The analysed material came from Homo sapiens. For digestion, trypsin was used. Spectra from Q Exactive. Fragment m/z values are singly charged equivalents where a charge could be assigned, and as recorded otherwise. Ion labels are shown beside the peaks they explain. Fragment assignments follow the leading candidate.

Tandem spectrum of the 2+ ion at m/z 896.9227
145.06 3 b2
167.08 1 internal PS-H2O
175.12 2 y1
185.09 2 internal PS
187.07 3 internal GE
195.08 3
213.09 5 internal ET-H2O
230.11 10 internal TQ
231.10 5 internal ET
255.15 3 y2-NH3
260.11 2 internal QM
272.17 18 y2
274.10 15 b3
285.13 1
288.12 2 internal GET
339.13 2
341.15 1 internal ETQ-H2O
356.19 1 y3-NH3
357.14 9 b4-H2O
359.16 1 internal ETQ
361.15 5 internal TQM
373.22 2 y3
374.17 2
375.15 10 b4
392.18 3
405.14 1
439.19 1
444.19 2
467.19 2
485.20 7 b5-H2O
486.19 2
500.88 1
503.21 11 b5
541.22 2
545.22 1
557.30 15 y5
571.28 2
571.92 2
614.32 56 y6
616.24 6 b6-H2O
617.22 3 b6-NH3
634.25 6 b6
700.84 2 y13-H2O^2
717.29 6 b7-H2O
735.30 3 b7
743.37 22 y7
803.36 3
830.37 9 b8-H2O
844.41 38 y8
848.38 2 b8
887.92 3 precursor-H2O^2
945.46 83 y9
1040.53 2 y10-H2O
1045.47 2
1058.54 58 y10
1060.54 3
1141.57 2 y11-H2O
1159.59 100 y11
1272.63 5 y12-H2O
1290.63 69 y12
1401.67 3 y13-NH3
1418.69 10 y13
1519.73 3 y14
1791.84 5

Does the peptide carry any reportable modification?
No, none to report.

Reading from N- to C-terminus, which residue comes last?
That is arginine (R).

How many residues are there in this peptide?
It has 17 residues.

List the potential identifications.
SGETQMTLTTEGPSTPR - 0.99